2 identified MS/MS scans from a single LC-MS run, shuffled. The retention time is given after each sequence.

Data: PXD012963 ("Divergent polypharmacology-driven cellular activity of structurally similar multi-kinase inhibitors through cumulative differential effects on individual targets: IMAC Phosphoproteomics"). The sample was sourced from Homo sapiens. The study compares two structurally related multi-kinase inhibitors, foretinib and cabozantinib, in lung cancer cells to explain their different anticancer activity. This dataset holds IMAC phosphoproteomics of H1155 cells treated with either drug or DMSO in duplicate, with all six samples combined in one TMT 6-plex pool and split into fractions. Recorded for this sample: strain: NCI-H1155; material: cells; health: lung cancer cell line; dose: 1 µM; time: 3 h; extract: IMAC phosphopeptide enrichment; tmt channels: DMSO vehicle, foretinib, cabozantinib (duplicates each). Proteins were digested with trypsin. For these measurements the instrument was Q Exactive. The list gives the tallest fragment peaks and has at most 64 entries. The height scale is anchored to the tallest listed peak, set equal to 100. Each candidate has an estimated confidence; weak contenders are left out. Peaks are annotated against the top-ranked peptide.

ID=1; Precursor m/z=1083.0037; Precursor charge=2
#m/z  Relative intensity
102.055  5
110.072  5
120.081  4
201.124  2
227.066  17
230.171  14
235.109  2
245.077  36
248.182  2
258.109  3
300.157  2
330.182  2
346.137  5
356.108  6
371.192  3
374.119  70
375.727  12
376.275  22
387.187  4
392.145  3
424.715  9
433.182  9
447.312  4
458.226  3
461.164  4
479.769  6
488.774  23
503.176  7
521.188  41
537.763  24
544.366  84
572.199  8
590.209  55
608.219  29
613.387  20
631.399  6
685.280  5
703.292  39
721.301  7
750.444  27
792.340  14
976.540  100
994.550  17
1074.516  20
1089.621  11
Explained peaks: 376.275: y1 +K(tmt), 447.312: y2 +A, 544.366: y3 +P, 1074.516: y7, 245.077: b2 +(ac)-SD, 374.119: b3 +E, 521.188: b4 +F, 608.219: b5 +S, 721.301: b6 +L, 792.340: b7 +A, 613.387: y4-H3PO4, 750.444: y5-H3PO4, 976.540: y7-H3PO4, 1089.621: y8-H3PO4, 227.066: b2-H2O, 356.108: b3-H2O, 503.176: b4-H2O, 590.209: b5-H2O, 703.292: b6-H2O, 102.055: a1, 201.124: int. SL, 235.109: int. FS, 258.109: int. ADA, 300.157: int. LAD, 371.192: int. LADA, 387.187: int. SLAD, 392.145: int. DEF, 110.072: Imm-H, 120.081: Imm-F, 230.171: tag ion
Potential peptides:
  (ac)-SDEFSLADALPEHS(ph)PAK(tmt)	0.99
Elution time: 55.5 minutes

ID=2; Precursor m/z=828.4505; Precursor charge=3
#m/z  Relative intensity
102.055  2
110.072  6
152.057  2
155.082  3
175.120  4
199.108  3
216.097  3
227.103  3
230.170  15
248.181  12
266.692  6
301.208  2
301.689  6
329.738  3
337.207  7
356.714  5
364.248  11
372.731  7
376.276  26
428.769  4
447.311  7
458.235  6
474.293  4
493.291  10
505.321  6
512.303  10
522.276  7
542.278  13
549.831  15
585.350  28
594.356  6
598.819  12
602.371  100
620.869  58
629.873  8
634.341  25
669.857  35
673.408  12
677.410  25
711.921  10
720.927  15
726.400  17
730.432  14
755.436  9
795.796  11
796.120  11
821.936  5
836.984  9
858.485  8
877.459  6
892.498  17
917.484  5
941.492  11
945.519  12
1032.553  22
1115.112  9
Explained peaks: 376.276: y1 +K(tmt), 505.321: y2 +E, 602.371: y3 +P, 301.689: y3²⁺, 730.432: y4 +Q, 858.485: y5 +Q, 945.519: y6 +S, 1032.553: y7 +S, 301.208: b1 +(tmt)-A, 329.738: b2²⁺ +K(tmt), 542.278: b5²⁺ +S(ph)EE, 598.819: b6²⁺ +L, 634.341: b7²⁺ +A, 669.857: b8²⁺ +A, 726.400: b9²⁺ +L, 877.459: b12²⁺ +SSQ, 941.492: b13²⁺ +Q, 585.350: y3-NH3, 356.714: y4-H2O²⁺, 364.248: b3-H3PO4²⁺, 428.769: b4-H3PO4²⁺, 493.291: b5-H3PO4²⁺, 549.831: b6-H3PO4²⁺, 620.869: b8-H3PO4²⁺, 677.410: b9-H3PO4²⁺, 720.927: b10-H3PO4²⁺, 892.498: b13-H3PO4²⁺, 795.796: prec-H3PO4³⁺, 199.108: int. PE-CO, 216.097: int. SQ, 227.103: int. PE, 102.055: Imm-E, 230.170: tag ion
Potential peptides:
  (tmt)-AK(tmt)S(ph)EELAALSSQQPEK(tmt)	0.99
Elution time: 34.7 minutes